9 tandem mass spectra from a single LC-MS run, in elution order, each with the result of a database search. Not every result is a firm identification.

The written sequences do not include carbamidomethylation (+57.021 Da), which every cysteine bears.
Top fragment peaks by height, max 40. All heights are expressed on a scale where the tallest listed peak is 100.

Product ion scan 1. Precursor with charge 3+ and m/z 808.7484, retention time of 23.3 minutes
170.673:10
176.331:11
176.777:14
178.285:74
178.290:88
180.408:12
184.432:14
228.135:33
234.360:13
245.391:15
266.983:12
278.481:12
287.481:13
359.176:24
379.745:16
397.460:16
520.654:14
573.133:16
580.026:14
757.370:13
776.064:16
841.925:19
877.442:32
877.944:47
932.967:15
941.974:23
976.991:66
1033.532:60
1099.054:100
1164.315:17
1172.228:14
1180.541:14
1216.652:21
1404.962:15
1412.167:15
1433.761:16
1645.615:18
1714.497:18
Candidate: VQMLAQAAEEHPLHGGTGIAHTR - 0.90
Assigned peaks: 1099.054 is y(21)(2+), 976.991 is y(19)(2+), 1033.532 is y(20)(2+), 877.944 is y(17)(2+)+i, 228.135 is b(2), 877.442 is y(17)(2+), 359.176 is b(3), 1216.652 is y(12), 841.925 is y(16)(2+), 932.967 is y(18)-NH3(2+)

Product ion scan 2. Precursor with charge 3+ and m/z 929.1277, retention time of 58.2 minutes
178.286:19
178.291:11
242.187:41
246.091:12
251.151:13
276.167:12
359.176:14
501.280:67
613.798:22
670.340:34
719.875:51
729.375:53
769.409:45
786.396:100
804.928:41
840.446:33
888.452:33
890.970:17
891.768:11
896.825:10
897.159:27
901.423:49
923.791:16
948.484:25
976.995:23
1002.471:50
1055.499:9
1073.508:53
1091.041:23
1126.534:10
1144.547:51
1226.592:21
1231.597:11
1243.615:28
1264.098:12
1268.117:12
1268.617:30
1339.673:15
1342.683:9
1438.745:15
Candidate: IHNGDMQQTVFGILGINEEEQREK - 0.60
Assigned peaks: 729.375 is y(12)(2+), 1268.617 is y(22)(2+)+i, 251.151 is b(2), 1268.117 is y(22)(2+), 1231.597 is y(10)

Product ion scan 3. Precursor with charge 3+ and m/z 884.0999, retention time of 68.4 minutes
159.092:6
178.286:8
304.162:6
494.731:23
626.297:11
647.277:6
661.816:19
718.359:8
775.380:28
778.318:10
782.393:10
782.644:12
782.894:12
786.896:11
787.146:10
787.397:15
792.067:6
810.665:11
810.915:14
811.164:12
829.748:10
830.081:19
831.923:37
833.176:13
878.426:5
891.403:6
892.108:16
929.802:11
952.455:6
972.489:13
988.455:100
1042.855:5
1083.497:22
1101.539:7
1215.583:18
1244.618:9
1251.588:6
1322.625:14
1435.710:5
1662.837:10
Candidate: APIEFEHGAMPAAINLPLMNNDER - 0.90
Assigned peaks: 988.455 is y(8), 831.923 is b(16)(2+), 775.380 is b(15)(2+), 494.731 is y(8)(2+), 1083.497 is b(10), 661.816 is b(13)(2+), 1215.583 is y(10), 1322.625 is b(13), 626.297 is b(12)(2+), 778.318 is y(6), 1662.837 is b(16), 718.359 is b(14)(2+), 1101.539 is y(9), 891.403 is y(7), 952.455 is b(9), 1251.588 is b(12), 647.277 is y(5), 304.162 is y(2), 1435.710 is b(14), 878.426 is parent-NH3(3+)

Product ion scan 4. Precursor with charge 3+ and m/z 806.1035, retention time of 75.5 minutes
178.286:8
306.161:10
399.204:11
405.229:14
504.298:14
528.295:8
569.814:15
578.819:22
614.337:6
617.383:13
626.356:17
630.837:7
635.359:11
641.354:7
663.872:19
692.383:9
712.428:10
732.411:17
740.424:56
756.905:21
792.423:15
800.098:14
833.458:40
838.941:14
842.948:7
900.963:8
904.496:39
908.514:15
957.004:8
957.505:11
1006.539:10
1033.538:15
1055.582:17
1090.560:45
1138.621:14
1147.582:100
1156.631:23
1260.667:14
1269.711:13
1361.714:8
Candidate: LRGWQVPAFTLGGEATDIVVMR - 0.99
Assigned peaks: 1147.582 is y(11), 740.424 is b(6), 1090.560 is y(10), 833.458 is y(7), 904.496 is y(8), 1156.631 is b(10), 578.819 is b(10)(2+), 756.905 is b(14)(2+), 663.872 is b(12)(2+), 732.411 is y(6), 626.356 is b(11)-H2O(2+), 1055.582 is b(9), 792.423 is b(15)(2+), 569.814 is b(10)-H2O(2+), 1033.538 is y(9), 908.514 is b(8), 504.298 is y(4), 405.229 is y(3), 838.941 is y(16)(2+), 1260.667 is y(12), 800.098 is parent-H2O(3+), 1138.621 is b(10)-H2O, 617.383 is y(5), 1269.711 is b(11), 635.359 is b(11)(2+), 957.505 is b(18)(2+)+i, 1006.539 is b(19)(2+), 712.428 is a(6), 306.161 is y(2), 692.383 is b(13)(2+), 528.295 is b(9)(2+), 1361.714 is y(13), 957.004 is b(18)(2+), 842.948 is b(16)(2+), 630.837 is y(12)(2+), 641.354 is b(5)

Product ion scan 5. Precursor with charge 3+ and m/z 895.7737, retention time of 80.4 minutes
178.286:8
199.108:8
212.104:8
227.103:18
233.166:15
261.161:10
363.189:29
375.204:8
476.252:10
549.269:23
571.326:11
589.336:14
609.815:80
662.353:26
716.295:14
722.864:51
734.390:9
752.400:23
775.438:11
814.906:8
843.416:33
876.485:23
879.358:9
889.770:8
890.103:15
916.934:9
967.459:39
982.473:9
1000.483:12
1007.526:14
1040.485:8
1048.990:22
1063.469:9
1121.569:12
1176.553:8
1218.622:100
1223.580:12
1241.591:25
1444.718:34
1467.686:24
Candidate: FLNTLYTM[Oxidation]GPSPEPNMTILWSEK - 0.99
Assigned peaks: 1218.622 is y(10), 609.815 is y(10)(2+), 722.864 is y(12)(2+), 967.459 is y(17)(2+), 1444.718 is y(12), 843.416 is y(15)(2+), 363.189 is y(3), 662.353 is y(5), 1241.591 is b(11), 1467.686 is b(13), 549.269 is y(4), 752.400 is b(6), 876.485 is y(7), 1048.990 is y(18)(2+), 227.103 is internal-PE, 233.166 is a(2), 890.103 is parent-NH3(3+), 589.336 is b(5), 1007.526 is y(8), 1223.580 is b(11)-H2O, 1000.483 is b(8), 1121.569 is y(9), 775.438 is y(6), 571.326 is b(5)-H2O, 476.252 is b(4), 261.161 is b(2), 916.934 is y(16)(2+), 982.473 is b(8)-H2O, 734.390 is b(6)-H2O, 889.770 is parent-H2O(3+), 814.906 is y(14)(2+), 199.108 is internal-PE-CO, 212.104 is internal-PN, 1040.485 is b(9)-NH3, 375.204 is b(3)

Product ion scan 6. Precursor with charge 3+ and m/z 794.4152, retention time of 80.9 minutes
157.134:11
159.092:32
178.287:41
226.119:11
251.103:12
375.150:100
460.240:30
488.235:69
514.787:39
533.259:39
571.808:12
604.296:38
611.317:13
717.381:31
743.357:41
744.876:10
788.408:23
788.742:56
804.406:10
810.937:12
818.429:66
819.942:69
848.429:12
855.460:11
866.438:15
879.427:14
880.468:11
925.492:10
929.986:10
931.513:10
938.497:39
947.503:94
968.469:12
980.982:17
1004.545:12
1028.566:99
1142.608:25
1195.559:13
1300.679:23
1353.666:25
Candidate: MGWLPSAPQLGTNPLTIAGEAEK - 0.99
Assigned peaks: 375.150 is b(3), 1028.566 is y(10), 947.503 is y(19)(2+), 819.942 is y(16)(2+), 488.235 is b(4), 818.429 is y(8), 788.742 is parent-NH3(3+), 743.357 is b(7), 938.497 is y(19)-H2O(2+), 533.259 is y(5), 514.787 is y(10)(2+), 604.296 is y(6), 159.092 is Imm-W, 717.381 is y(7), 460.240 is a(4), 1142.608 is y(11), 1353.666 is b(13), 788.408 is parent-H2O(3+), 1300.679 is y(13), 611.317 is internal-PQLGTN, 571.808 is y(11)(2+), 968.469 is b(9), 810.937 is y(16)-H2O(2+), 226.119 is internal-PQ, 855.460 is y(17)(2+), 931.513 is y(9)

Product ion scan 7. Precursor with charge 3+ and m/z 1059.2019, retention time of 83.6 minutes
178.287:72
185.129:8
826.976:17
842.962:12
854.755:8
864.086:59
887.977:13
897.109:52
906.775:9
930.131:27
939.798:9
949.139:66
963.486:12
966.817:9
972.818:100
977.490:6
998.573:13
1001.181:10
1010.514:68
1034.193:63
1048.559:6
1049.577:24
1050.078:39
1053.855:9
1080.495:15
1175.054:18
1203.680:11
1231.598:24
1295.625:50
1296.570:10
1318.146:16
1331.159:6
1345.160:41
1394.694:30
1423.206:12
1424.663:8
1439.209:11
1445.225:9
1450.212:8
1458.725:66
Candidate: GWEGVHWLDSEKPEQARDEVLQVVGAIAG - 0.90
Assigned peaks: 1458.725 is b(26)(2+), 1295.625 is b(22)(2+), 1345.160 is b(23)(2+), 1394.694 is b(24)(2+), 1231.598 is b(21)(2+), 1175.054 is b(20)(2+), 1080.495 is b(9), 1423.206 is b(25)(2+), 1296.570 is b(11), 1450.212 is b(26)-NH3(2+), 1424.663 is b(12), 1048.559 is y(20)(2+)

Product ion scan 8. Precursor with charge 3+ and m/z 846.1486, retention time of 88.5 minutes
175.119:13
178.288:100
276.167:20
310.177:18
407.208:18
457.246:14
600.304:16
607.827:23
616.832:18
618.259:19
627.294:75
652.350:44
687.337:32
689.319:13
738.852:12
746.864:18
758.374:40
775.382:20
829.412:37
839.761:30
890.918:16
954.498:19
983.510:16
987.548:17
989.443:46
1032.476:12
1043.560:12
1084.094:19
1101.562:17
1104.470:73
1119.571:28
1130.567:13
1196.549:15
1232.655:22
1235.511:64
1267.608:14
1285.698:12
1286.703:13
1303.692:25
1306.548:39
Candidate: GALKAENAVDFSGLIHQAIVILEK - 0.60
Assigned peaks: 1084.094 is y(20)(2+)

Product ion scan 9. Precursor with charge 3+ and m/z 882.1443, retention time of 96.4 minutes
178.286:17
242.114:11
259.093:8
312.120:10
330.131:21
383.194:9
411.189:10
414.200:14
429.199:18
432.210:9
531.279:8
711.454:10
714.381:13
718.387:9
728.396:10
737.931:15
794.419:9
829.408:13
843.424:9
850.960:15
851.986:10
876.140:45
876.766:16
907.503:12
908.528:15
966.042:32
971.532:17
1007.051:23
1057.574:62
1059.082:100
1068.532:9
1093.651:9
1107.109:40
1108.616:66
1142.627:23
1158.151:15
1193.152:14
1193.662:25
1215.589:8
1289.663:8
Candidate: EEAVVWDILDEVIREHPVLLNR - 0.90
Assigned peaks: 1059.082 is y(17)(2+), 1108.616 is y(18)(2+), 876.140 is parent-H2O(3+), 966.042 is y(16)(2+), 1193.662 is y(20)(2+), 330.131 is b(3), 429.199 is b(4), 908.528 is y(15)(2+), 1158.151 is y(19)(2+), 737.931 is y(12)(2+), 851.986 is y(14)(2+), 312.120 is b(3)-H2O, 711.454 is y(6), 411.189 is b(4)-H2O, 259.093 is b(2)

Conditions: Source organism: Escherichia coli. Experimental condition: fraction: peptide SEC fraction 7. Protein digestion was performed with trypsin. Instrument used: Orbitrap Fusion Lumos. Fragmentation used: HCD.